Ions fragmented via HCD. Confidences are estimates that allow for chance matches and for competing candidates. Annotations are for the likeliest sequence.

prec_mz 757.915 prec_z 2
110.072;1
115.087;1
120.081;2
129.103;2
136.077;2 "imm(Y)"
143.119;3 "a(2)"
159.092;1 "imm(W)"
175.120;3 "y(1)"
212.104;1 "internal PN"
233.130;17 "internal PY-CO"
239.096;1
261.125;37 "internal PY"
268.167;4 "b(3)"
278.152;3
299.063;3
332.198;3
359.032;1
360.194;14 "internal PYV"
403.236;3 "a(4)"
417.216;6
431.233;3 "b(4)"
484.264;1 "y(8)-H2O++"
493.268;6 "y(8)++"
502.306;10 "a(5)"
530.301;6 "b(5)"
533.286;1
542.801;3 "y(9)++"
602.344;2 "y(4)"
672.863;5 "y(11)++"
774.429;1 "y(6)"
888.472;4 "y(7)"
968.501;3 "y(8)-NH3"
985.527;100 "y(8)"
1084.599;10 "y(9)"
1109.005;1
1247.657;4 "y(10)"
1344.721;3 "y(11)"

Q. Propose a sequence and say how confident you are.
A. GLPYVPNTAWQLR, 0.99